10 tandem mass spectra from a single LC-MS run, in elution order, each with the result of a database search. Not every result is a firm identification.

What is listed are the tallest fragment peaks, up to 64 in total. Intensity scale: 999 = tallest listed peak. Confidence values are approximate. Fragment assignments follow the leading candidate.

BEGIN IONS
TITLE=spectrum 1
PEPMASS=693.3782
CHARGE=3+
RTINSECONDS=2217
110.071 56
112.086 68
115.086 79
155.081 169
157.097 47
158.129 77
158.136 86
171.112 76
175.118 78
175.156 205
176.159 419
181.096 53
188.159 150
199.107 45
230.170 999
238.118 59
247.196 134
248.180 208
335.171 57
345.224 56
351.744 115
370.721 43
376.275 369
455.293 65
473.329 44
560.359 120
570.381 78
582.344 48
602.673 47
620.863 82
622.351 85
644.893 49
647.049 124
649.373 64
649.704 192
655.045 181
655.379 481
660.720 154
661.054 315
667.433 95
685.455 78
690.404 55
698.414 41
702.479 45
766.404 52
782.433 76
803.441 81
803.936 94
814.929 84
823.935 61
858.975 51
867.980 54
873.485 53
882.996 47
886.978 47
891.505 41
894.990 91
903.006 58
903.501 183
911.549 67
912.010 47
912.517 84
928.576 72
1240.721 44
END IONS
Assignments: {"R-NH3 immonium": 112.086, "tag ion": 230.170, "y(4)(2+)": 351.744, "b(4)-H3PO4(2+)": 370.721, "y(1)": 376.275, "b(2)-H3PO4": 455.293, "y(9)(2+)": 620.863, "p-H3PO4(3+)": 660.720, "p-H3PO4(3+) M+1": 661.054, "y(4)-NH3": 685.455, "y(10)-NH3(2+)": 690.404, "y(4)": 702.479, "y(6)-NH3": 911.549, "y(6)": 928.576, "y(9)": 1240.721}
First choice: (+229.16)-S(+79.97)RERPSQPEGLRK(+229.16)
Confidence: probable, 90%
Elemental formula: C79[13C]8H151N26[15N]2O28P; Precursor mass error: -3.4 ppm; Backbone bonds with an ion: 4 of 12; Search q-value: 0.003

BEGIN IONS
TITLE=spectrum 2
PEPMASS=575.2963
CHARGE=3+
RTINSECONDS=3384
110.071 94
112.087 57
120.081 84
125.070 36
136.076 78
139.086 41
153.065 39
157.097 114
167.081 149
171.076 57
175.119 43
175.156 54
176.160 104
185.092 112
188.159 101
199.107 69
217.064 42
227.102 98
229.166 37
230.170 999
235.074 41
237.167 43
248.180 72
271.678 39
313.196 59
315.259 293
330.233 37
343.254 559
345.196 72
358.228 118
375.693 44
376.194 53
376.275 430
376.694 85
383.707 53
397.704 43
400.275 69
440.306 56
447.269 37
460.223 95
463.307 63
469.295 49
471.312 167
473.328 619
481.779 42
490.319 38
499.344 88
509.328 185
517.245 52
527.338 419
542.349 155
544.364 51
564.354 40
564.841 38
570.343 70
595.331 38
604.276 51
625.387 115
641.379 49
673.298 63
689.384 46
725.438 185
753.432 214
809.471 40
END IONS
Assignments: {"int(PS-CO)": 157.097, "int(PS-H2O)": 167.081, "int(PS)": 185.092, "int(PE-CO)": 199.107, "int(SM(+15.99)-H2O)": 217.064, "int(PE)": 227.102, "tag ion": 230.170, "int(SM(+15.99))": 235.074, "y(2)(2+)": 237.167, "y(3)-H3PO4(2+)": 271.678, "a(1)": 315.259, "b(1)": 343.254, "y(4)-H3PO4(2+)": 345.196, "y(1)": 376.275, "b(2)": 440.306, "y(2)": 473.328, "a(3)": 499.344, "b(3)-H2O": 509.328, "b(3)": 527.338, "y(3)-H3PO4": 542.349, "y(4)-H3PO4": 689.384, "a(5)": 725.438, "b(5)": 753.432}
First choice: (+229.16)-LPSPEPSM(+15.99)S(+79.97)PK(+229.16)
Confidence: confident, 99%
Elemental formula: C67[13C]8H125N14[15N]2O25PS; Precursor mass error: +0.1 ppm; Backbone bonds with an ion: 6 of 10

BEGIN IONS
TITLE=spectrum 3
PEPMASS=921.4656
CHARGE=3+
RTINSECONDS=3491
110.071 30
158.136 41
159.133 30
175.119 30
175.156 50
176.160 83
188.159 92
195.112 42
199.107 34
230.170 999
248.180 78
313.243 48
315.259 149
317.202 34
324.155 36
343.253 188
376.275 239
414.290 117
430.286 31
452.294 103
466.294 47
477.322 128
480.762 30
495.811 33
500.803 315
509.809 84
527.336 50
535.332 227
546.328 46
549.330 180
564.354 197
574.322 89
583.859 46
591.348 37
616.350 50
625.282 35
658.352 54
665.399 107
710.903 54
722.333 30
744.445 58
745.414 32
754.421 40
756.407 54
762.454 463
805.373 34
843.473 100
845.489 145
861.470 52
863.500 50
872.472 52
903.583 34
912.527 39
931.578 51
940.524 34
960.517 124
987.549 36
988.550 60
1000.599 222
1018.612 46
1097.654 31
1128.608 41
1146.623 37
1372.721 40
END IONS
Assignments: {"int(PP)": 195.112, "int(PT)": 199.107, "tag ion": 230.170, "a(1)": 315.259, "int(PPE)": 324.155, "b(1)": 343.253, "y(1)": 376.275, "b(2)": 414.290, "b(4)(2+)": 466.294, "y(2)": 477.322, "y(7)-H3PO4(2+)": 480.762, "b(5)-H3PO4(2+)": 500.803, "a(3)": 546.328, "b(6)-H3PO4(2+)": 549.330, "y(3)": 564.354, "b(3)": 574.322, "int(PPESVD)": 625.282, "y(4)": 665.399, "b(9)-H3PO4(2+)": 710.903, "y(5)-H2O": 744.445, "b(10)-H3PO4(2+)": 754.421, "y(5)": 762.454, "y(6)-H3PO4": 845.489, "b(12)-H3PO4(2+)": 861.470, "a(4)": 903.583, "b(4)": 931.578, "y(7)-H3PO4": 960.517, "b(5)-H3PO4": 1000.599, "b(6)-H3PO4": 1097.654, "y(9)-H3PO4": 1146.623}
First choice: (+229.16)-IAC(+57.02)K(+229.16)S(+79.97)PPPESVDT(+79.97)PTSTK(+229.16)
Confidence: confident, 99%
Elemental formula: C105[13C]12H197N24[15N]3O42P2S; Precursor mass error: +4.7 ppm; Backbone bonds with an ion: 9 of 17

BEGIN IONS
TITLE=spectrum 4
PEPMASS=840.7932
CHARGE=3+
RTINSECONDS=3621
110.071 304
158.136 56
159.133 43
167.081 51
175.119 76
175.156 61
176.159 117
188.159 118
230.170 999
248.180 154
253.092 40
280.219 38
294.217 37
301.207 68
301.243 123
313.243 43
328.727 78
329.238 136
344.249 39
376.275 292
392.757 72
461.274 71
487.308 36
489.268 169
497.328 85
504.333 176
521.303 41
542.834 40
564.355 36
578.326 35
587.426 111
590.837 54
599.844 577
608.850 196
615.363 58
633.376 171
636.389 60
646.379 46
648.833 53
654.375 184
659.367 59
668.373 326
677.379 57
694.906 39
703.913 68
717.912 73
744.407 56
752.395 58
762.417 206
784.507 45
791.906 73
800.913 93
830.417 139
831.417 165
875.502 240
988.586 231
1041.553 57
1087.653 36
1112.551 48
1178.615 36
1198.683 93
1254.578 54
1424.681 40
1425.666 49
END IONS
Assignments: {"H immonium": 110.071, "tag ion": 230.170, "int(DH)": 253.092, "b(1)(2+)": 294.217, "y(1)": 376.275, "b(3)-H3PO4(2+)": 392.757, "y(2)-NH3": 487.308, "y(2)": 504.333, "b(1)": 587.426, "b(7)-H3PO4(2+)": 599.844, "y(3)-H2O": 615.363, "y(3)": 633.376, "b(7)(2+)": 648.833, "b(8)-H3PO4(2+)": 668.373, "b(9)-H3PO4(2+)": 717.912, "y(4)-H2O": 744.407, "y(4)": 762.417, "b(3)-H3PO4": 784.507, "y(5)": 875.502, "y(6)": 988.586, "y(7)": 1087.653, "b(7)-H3PO4": 1198.683}
First choice: (+229.16)-K(+229.16)QS(+79.97)LGEDHVILEEQK(+229.16)
Confidence: confident, 99%
Elemental formula: C99[13C]12H186N24[15N]3O36P; Precursor mass error: -1.1 ppm; Backbone bonds with an ion: 9 of 14; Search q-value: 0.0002

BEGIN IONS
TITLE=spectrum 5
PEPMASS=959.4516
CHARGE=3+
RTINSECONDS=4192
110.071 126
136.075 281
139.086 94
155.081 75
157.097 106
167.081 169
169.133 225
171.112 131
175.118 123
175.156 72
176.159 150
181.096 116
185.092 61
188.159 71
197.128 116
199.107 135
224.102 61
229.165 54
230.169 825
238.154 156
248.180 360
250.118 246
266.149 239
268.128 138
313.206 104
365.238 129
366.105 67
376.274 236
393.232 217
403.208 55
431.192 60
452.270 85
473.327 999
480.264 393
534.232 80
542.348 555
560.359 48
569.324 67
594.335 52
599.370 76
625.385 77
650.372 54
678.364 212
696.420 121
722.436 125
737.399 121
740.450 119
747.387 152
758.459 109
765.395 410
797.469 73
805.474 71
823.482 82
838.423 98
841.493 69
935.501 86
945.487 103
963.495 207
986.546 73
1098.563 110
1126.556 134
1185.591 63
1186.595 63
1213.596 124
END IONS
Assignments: {"Y immonium": 136.075, "int(SP-CO)": 157.097, "int(SP-H2O)": 167.081, "int(PV-CO)": 169.133, "int(PT-CO)": 171.112, "int(PT-H2O)": 181.096, "int(SP)": 185.092, "int(PV)": 197.128, "int(PT)": 199.107, "tag ion": 230.169, "a(1)": 365.238, "int(PTS(+79.97))": 366.105, "y(1)": 376.274, "b(1)": 393.232, "a(2)": 452.270, "y(2)": 473.327, "b(2)": 480.264, "y(3)-H2O": 542.348, "y(3)": 560.359, "a(4)": 650.372, "b(4)": 678.364, "a(5)": 737.399, "y(5)-H2O": 740.450, "b(5)-H2O": 747.387, "y(5)": 758.459, "b(5)": 765.395, "y(6)-H3PO4": 841.493, "a(7)": 935.501, "b(7)-H2O": 945.487, "b(7)": 963.495, "a(8)": 1098.563, "b(8)": 1126.556, "a(9)": 1185.591, "a(9) M+1": 1186.595, "b(9)": 1213.596}
First choice: (+229.16)-YSPTSPTYSPTS(+79.97)PVYT(+79.97)PTSPK(+229.16)
Confidence: possible, 45%
Could also be: (+229.16)-YSPTSPTYSPTS(+79.97)PVYTPTS(+79.97)PK(+229.16) (unlikely, 15%); (+229.16)-YSPTSPTYSPTSPVY(+79.97)T(+79.97)PTSPK(+229.16) (unlikely, 10%); (+229.16)-YSPTSPTYSPT(+79.97)SPVYT(+79.97)PTSPK(+229.16) (unlikely, 5%); anything else (unlikely, 25%)
These differ only in where the modification sits.

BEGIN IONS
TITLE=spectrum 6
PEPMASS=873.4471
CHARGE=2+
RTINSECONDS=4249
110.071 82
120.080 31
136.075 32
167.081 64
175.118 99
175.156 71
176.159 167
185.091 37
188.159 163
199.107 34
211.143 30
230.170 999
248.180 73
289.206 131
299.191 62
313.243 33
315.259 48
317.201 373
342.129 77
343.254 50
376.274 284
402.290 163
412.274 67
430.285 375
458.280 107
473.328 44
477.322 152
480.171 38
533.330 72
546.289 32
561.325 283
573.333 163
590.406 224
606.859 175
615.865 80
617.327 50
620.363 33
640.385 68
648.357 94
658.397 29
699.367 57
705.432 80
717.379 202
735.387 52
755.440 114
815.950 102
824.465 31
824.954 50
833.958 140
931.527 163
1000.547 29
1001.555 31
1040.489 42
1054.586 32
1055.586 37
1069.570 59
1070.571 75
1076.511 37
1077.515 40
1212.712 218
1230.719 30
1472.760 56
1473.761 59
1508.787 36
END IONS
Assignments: {"tag ion": 230.170, "a(1)": 289.206, "b(1)": 317.201, "int(PED)": 342.129, "y(1)": 376.274, "a(2)": 402.290, "b(2)-H2O": 412.274, "b(2)": 430.285, "y(2)": 477.322, "a(3)": 533.330, "b(3)": 561.325, "y(3)": 590.406, "a(4)": 620.363, "b(4)": 648.357, "y(4)": 705.432, "b(5)-H3PO4": 717.379, "y(6)": 931.527, "y(7)-H3PO4": 1000.547, "y(7)-H3PO4 M+1": 1001.555}
First choice: (+229.16)-SLMSS(+79.97)PEDLTK(+229.16)
Confidence: confident, 99%
Elemental formula: C66[13C]8H127N14[15N]2O27PS; Precursor mass error: +4.1 ppm; Backbone bonds with an ion: 9 of 10

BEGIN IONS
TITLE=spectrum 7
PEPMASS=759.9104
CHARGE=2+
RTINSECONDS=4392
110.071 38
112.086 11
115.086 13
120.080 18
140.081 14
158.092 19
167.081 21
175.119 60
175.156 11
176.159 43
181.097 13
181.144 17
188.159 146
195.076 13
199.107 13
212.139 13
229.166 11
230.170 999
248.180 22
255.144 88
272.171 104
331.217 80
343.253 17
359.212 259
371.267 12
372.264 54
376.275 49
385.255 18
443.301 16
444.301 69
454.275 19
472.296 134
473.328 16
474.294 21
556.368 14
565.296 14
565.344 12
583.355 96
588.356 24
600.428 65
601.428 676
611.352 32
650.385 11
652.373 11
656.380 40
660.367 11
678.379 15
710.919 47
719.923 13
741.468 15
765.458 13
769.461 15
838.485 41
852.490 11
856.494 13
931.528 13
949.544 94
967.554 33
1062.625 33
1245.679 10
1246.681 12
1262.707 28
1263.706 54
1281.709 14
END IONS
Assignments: {"R-NH3 immonium": 112.086, "y(1)-NH3": 158.092, "y(1)": 175.119, "tag ion": 230.170, "y(2)-NH3": 255.144, "y(2)": 272.171, "a(1)": 331.217, "b(1)": 359.212, "y(3)": 385.255, "a(2)": 444.301, "b(2)": 472.296, "y(5)-H2O": 565.344, "y(5)": 583.355, "y(6)-H3PO4": 652.373, "b(4)": 656.380, "p-H3PO4(2+)": 710.919, "a(5)": 741.468, "y(7)-H3PO4": 765.458, "b(5)": 769.461, "b(6)-H3PO4": 838.485, "y(8)-H3PO4": 852.490, "y(9)-H3PO4": 949.544, "y(10)-H3PO4": 1062.625}
First choice: (+229.16)-EIPSLS(+79.97)PTIPR
Confidence: probable, 95%
Elemental formula: C62[13C]4H113N15[15N]O22P; Precursor mass error: +0.3 ppm; Backbone bonds with an ion: 8 of 10; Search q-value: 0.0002

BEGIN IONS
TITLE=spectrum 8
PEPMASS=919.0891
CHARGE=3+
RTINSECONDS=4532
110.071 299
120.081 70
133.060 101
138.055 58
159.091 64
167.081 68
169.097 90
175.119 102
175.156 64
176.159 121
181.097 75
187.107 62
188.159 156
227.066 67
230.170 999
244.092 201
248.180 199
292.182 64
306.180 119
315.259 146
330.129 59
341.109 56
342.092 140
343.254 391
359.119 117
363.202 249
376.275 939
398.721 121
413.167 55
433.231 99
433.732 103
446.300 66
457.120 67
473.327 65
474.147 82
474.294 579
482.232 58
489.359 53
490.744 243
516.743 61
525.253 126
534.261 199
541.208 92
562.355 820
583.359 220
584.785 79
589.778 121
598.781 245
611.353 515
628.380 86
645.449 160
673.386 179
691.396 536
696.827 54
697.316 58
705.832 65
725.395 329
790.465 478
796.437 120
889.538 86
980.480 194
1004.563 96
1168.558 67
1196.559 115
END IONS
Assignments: {"H immonium": 110.071, "W immonium": 159.091, "tag ion": 230.170, "int(DQ)": 244.092, "b(3)(2+)": 306.180, "a(1)": 315.259, "int(DDV)": 330.129, "b(1)": 343.254, "int(DQD)": 359.119, "b(4)(2+)": 363.202, "y(1)": 376.275, "b(5)(2+)": 398.721, "b(6)-H3PO4(2+)": 433.231, "b(6)-H3PO4(2+) M+1": 433.732, "a(2)": 446.300, "int(DQDD)": 474.147, "b(2)": 474.294, "b(7)-H3PO4(2+)": 490.744, "b(8)-H3PO4(2+)": 534.261, "y(2)": 562.355, "a(3)": 583.359, "b(9)-H3PO4(2+)": 598.781, "b(3)": 611.353, "y(3)-H2O": 673.386, "y(3)": 691.396, "b(11)-H3PO4(2+)": 705.832, "b(4)": 725.395, "y(4)": 790.465, "b(5)": 796.437, "y(5)": 889.538, "b(7)-H3PO4": 980.480, "y(6)": 1004.563, "b(9)-H3PO4": 1196.559}
First choice: (+229.16)-LMHNAS(+79.97)DSEVDQDDVVEWK(+229.16)
Confidence: probable, 90%
Elemental formula: C109[13C]8H182N27[15N]2O43PS; Precursor mass error: -5.8 ppm; Backbone bonds with an ion: 11 of 18

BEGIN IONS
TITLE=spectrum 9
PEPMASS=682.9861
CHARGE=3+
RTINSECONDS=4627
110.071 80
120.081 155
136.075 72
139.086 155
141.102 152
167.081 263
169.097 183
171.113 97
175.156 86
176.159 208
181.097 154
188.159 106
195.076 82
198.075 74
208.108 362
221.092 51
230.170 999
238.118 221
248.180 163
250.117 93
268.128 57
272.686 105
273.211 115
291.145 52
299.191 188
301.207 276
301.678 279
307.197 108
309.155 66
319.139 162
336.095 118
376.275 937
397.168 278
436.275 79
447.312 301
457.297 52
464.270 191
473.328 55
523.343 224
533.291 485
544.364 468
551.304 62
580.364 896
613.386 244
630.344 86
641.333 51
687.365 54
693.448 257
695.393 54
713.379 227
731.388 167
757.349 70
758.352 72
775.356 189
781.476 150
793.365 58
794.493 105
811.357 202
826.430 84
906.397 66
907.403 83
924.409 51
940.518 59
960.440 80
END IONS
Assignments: {"F immonium": 120.081, "Y immonium": 136.075, "tag ion": 230.170, "a(1)": 273.211, "b(1)": 301.207, "y(1)": 376.275, "a(2)": 436.275, "b(2)": 464.270, "y(2)": 523.343, "b(3)-H3PO4": 533.291, "y(3)": 580.364, "b(4)-H3PO4": 630.344, "y(4)": 693.448, "b(5)-H3PO4": 731.388, "y(5)": 794.493, "b(5)-H2O": 811.357}
First choice: (+229.16)-AYS(+79.97)PTC(+57.02)S(+79.97)PTLGFK(+229.16)
Confidence: probable, 90%
Could also be: (+229.16)-AYSPT(+79.97)C(+57.02)S(+79.97)PTLGFK(+229.16) (unlikely, 5%)
These differ only in where the modification sits.
Elemental formula: C80[13C]8H139N17[15N]2O30P2S; Precursor mass error: +1.2 ppm; Backbone bonds with an ion: 7 of 12

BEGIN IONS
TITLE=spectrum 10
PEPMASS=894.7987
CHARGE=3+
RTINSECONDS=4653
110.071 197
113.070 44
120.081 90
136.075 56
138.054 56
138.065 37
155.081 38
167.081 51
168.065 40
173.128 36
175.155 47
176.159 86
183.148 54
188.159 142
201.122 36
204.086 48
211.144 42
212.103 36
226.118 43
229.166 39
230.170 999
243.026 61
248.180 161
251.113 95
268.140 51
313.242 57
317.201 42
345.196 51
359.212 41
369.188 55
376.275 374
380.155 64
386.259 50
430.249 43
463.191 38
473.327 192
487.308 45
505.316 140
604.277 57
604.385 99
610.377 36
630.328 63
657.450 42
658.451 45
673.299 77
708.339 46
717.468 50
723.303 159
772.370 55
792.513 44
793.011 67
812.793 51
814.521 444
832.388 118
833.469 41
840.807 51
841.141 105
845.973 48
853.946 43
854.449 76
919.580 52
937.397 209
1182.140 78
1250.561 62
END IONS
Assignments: {"tag ion": 230.170, "b(2)-H3PO4": 268.140, "y(1)": 376.275, "y(2)-H2O": 487.308, "y(2)": 505.316, "y(3)": 604.385, "y(4)": 717.468, "y(10)(2+)": 792.513, "y(10)(2+) M+1": 793.011, "y(5)": 814.521}
First choice: (+42.01)-S(+79.97)REM(+15.99)QDVDLAEVK(+229.16)PLVEK(+229.16)
Confidence: probable, 90%
Elemental formula: C107[13C]8H195N26[15N]2O40PS; Precursor mass error: -0.4 ppm; Backbone bonds with an ion: 6 of 17; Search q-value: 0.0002

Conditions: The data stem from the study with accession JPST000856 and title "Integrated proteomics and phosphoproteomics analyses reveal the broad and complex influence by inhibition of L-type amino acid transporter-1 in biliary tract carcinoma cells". Sample from Homo sapiens. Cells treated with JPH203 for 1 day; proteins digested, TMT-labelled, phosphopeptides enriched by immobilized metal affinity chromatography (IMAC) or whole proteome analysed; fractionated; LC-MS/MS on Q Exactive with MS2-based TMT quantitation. The sample: strain: KKU-100; material: biliary tract cancer cells; extract: IMAC phosphopeptide enrichment. The protein sample was treated with trypsin for digestion. Instrument | Q Exactive.